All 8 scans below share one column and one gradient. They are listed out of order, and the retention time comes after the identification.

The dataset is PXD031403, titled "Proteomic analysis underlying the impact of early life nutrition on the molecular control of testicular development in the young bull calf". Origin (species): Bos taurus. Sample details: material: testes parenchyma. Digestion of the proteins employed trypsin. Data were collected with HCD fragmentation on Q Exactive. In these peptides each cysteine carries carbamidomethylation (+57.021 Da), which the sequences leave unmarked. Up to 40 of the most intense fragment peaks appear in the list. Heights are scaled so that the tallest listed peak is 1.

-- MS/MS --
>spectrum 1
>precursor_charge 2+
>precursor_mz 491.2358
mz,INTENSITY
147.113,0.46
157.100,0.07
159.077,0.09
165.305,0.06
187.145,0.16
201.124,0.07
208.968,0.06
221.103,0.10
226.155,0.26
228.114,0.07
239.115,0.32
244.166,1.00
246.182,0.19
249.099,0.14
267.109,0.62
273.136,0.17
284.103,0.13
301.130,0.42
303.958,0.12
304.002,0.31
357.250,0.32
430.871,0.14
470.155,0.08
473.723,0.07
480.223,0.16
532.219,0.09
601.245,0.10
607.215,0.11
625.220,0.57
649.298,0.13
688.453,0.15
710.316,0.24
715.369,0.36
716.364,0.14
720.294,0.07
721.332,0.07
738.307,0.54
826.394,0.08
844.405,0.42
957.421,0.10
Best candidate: HEGEGDLPK
Probability correct: 0.99
Fragment assignments: 244.166 -> y2, 267.109 -> b2, 625.220 -> b6, 738.307 -> b7, 147.113 -> y1, 844.405 -> y8, 715.369 -> y7, 357.250 -> y3, 239.115 -> a2, 226.155 -> y2-H2O, 710.316 -> a7, 249.099 -> b2-H2O, 607.215 -> b6-H2O, 826.394 -> y8-H2O, 720.294 -> b7-H2O
RT (min): 18.7

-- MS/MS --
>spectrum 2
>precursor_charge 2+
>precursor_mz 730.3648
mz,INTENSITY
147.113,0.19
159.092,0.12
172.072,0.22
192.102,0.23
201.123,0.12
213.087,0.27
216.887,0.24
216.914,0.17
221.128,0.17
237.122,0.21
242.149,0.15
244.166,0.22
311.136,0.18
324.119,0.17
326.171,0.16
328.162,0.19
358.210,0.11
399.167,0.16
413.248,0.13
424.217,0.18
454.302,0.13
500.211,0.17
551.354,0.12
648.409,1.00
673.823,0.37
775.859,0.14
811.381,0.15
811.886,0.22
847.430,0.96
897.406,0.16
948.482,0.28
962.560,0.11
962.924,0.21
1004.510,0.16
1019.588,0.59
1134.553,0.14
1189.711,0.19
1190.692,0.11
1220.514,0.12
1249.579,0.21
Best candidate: IPDWTPQTYNPK
Probability correct: 0.99
Fragment assignments: 847.430 -> y7, 673.823 -> y11^2, 948.482 -> y8, 244.166 -> y2, 1249.579 -> y10, 147.113 -> y1, 424.217 -> y7^2, 500.211 -> internal PDWT, 399.167 -> internal PDW, 326.171 -> b3, 1134.553 -> y9, 159.092 -> imm W, 358.210 -> y3
Probable second peptide in the scan: GNVGIGGSAVPPPPIK [z=2] - 172.072 -> b2, 328.162 -> b4, 454.302 -> y4, 551.354 -> y5, 648.409 -> y6, 962.560 -> y10, 1019.588 -> y11
RT (min): 60.9

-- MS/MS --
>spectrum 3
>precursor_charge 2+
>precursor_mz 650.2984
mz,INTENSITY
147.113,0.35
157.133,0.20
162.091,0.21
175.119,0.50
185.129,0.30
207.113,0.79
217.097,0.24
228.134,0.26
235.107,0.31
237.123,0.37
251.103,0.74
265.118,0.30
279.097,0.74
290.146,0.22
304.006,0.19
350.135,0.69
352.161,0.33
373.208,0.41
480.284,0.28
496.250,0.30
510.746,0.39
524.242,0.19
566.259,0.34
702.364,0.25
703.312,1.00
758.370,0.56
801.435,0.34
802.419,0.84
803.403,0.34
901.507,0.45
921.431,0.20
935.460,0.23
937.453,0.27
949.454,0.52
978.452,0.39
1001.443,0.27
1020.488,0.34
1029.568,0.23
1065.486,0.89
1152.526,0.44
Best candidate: FSSGYYDFSVK
Probability correct: 0.99
Fragment assignments: 1065.486 -> y9, 207.113 -> a2, 350.135 -> internal DFS, 758.370 -> y6, 1152.526 -> y10, 978.452 -> y8, 147.113 -> y1, 235.107 -> b2, 480.284 -> y4, 217.097 -> b2-H2O, 921.431 -> y7, 524.242 -> y9-H2O^2
RT (min): 65.8

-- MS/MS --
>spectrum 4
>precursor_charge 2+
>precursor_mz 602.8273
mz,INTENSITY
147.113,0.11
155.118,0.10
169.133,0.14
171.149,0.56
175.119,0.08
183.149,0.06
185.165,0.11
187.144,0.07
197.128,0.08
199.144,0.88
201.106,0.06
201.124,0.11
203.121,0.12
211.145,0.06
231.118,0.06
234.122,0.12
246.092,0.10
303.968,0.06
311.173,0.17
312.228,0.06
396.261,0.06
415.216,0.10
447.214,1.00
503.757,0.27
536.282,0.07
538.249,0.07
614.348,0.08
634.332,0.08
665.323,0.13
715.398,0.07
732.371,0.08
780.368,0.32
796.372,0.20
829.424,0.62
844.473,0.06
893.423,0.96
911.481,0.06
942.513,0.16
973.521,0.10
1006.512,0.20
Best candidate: VVLPMEM(ox)TIR
Probability correct: 0.99
Fragment assignments: 447.214 -> y7^2, 893.423 -> y7, 199.144 -> b2, 829.424 -> y7-CH4SO, 171.149 -> a2, 503.757 -> y8^2, 1006.512 -> y8, 796.372 -> y6, 942.513 -> y8-CH4SO, 665.323 -> y5, 415.216 -> y7-CH4SO^2, 732.371 -> y6-CH4SO, 175.119 -> y1, 536.282 -> y4, 211.145 -> internal LP, 183.149 -> internal LP-CO, 312.228 -> b3
RT (min): 67.3

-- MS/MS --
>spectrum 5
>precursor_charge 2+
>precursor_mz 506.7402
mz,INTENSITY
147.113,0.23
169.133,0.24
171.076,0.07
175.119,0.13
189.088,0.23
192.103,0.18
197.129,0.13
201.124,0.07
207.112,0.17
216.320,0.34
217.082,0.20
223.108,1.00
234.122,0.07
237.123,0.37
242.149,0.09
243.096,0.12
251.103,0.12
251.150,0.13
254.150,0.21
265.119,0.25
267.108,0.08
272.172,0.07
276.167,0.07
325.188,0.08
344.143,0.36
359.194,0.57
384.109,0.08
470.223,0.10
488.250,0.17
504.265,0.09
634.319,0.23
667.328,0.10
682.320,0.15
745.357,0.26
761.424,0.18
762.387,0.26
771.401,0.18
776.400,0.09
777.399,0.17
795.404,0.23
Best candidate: SYQFQPDK
Probability correct: 0.98
Fragment assignments: 223.108 -> a2, 359.194 -> y3, 745.357 -> y6-NH3, 762.387 -> y6, 147.113 -> y1, 634.319 -> y5, 251.103 -> b2, 470.223 -> y4-NH3
RT (min): 31.7

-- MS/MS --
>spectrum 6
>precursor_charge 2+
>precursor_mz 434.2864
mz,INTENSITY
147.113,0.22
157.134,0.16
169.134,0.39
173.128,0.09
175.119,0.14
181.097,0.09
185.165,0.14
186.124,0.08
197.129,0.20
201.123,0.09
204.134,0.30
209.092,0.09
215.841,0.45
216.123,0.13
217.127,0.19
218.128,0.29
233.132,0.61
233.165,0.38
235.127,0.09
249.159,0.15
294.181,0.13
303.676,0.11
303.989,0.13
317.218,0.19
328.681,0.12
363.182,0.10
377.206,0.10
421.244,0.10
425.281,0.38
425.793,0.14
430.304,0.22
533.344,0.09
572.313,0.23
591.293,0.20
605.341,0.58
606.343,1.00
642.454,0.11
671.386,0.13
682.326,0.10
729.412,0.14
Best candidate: QPLVIIGK
Probability correct: 0.98
Fragment assignments: 425.281 -> prec-H2O^2, 204.134 -> y2, 147.113 -> y1, 430.304 -> y4, 317.218 -> y3, 642.454 -> y6, 421.244 -> b4-NH3, 209.092 -> b2-NH3, 533.344 -> b5-H2O, 186.124 -> y2-H2O
RT (min): 56.6

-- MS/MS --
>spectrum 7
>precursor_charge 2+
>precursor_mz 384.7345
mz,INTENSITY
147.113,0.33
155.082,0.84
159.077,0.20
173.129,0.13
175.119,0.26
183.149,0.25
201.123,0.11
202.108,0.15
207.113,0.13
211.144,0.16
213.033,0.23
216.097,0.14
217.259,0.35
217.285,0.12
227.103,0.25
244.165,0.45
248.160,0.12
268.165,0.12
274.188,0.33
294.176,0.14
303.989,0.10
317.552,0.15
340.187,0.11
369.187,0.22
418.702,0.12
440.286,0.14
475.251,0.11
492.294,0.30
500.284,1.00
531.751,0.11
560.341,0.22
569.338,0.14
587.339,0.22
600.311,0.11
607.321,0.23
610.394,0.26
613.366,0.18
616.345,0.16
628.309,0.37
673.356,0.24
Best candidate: SAGLPVPK
Probability correct: 0.98
Fragment assignments: 244.165 -> y2, 147.113 -> y1, 610.394 -> y6, 159.077 -> b2, 440.286 -> y4, 216.097 -> b3
RT (min): 38.3

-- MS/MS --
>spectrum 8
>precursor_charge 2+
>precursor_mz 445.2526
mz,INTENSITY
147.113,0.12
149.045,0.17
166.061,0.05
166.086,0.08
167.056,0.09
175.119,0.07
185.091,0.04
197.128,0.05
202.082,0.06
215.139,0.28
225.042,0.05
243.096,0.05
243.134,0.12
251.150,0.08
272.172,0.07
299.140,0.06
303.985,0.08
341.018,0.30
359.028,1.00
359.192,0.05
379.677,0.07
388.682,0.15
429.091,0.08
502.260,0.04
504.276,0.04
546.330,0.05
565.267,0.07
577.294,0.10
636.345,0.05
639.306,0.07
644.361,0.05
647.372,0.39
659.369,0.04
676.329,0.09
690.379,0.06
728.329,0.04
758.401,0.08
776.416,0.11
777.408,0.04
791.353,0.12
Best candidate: LETGQTLK
Probability correct: 0.99
Fragment assignments: 647.372 -> y6, 215.139 -> a2, 147.113 -> y1, 243.134 -> b2, 776.416 -> y7, 758.401 -> y7-H2O, 546.330 -> y5
RT (min): 23.7